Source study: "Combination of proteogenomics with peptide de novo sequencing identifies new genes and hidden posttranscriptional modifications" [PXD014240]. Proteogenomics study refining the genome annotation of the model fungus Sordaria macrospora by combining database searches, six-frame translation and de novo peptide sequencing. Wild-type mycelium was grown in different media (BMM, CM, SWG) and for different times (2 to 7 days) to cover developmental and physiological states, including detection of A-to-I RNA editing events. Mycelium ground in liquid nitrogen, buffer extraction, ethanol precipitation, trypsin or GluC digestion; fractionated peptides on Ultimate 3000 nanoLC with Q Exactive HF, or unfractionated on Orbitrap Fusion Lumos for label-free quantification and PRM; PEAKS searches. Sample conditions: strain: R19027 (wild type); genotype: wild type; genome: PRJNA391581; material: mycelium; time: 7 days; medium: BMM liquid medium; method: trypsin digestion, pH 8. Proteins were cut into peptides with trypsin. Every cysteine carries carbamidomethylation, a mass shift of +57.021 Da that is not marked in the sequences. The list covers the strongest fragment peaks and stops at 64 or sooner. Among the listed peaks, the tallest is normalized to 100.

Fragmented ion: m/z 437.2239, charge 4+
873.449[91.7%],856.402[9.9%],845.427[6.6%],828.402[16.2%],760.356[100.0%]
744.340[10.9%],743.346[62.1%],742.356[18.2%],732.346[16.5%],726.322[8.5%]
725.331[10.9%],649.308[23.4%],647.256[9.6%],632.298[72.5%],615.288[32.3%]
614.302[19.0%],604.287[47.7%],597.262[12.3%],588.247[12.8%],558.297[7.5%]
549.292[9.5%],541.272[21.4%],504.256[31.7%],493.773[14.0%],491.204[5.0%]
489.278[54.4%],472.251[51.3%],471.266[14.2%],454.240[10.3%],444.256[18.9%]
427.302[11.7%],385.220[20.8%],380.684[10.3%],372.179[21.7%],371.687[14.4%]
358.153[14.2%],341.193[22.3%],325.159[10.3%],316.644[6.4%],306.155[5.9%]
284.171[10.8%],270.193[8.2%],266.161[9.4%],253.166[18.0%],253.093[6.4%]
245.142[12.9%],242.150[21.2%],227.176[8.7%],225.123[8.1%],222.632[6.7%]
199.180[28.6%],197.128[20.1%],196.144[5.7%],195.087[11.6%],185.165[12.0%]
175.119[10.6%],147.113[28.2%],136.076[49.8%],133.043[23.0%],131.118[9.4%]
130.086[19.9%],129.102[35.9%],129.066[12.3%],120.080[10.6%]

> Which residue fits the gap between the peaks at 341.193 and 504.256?
The gap comes to 163.063. The residue that fits is tyrosine (Y), residue mass 163.063.

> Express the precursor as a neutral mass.
1744.866 Da; that is (m/z − 1.00728) times 4.

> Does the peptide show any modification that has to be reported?
Nope.

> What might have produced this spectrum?
IRDSCQIIQQYGHK
P(correct): 99%

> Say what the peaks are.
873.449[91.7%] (y7),856.402[9.9%] (b7-NH3),845.427[6.6%] (unknown),828.402[16.2%] (unknown),760.356[100.0%] (unknown)
744.340[10.9%] (unknown),743.346[62.1%] (y6-NH3),742.356[18.2%] (unknown),732.346[16.5%] (unknown),726.322[8.5%] (unknown)
725.331[10.9%] (unknown),649.308[23.4%] (unknown),647.256[9.6%] (unknown),632.298[72.5%] (unknown),615.288[32.3%] (y5-NH3)
614.302[19.0%] (unknown),604.287[47.7%] (unknown),597.262[12.3%] (unknown),588.247[12.8%] (unknown),558.297[7.5%] (unknown)
549.292[9.5%] (y9-NH3 2+),541.272[21.4%] (unknown),504.256[31.7%] (y4),493.773[14.0%] (y8 2+),491.204[5.0%] (unknown)
489.278[54.4%] (unknown),472.251[51.3%] (b4),471.266[14.2%] (unknown),454.240[10.3%] (b4-H2O),444.256[18.9%] (a4)
427.302[11.7%] (unknown),385.220[20.8%] (b3),380.684[10.3%] (unknown),372.179[21.7%] (y6-NH3 2+),371.687[14.4%] (unknown)
358.153[14.2%] (int YGH),341.193[22.3%] (y3),325.159[10.3%] (unknown),316.644[6.4%] (b5 2+),306.155[5.9%] (unknown)
284.171[10.8%] (y2),270.193[8.2%] (b2),266.161[9.4%] (y2-H2O),253.166[18.0%] (b2-NH3),253.093[6.4%] (unknown)
245.142[12.9%] (unknown),242.150[21.2%] (int QI),227.176[8.7%] (int II),225.123[8.1%] (unknown),222.632[6.7%] (unknown)
199.180[28.6%] (int II-CO),197.128[20.1%] (unknown),196.144[5.7%] (unknown),195.087[11.6%] (int GH),185.165[12.0%] (unknown)
175.119[10.6%] (unknown),147.113[28.2%] (y1),136.076[49.8%] (Imm-Y),133.043[23.0%] (Imm-C(cam)),131.118[9.4%] (unknown)
130.086[19.9%] (y1-NH3),129.102[35.9%] (y1-H2O),129.066[12.3%] (unknown),120.080[10.6%] (unknown)

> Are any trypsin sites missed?
1: after R2.

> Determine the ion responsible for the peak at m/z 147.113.
m/z 147.113: y1, the last residue (K), charge 1+.

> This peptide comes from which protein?
HPt domain-containing protein (SMACR_06235, A0A8S8ZMH7), residues 97 to 110.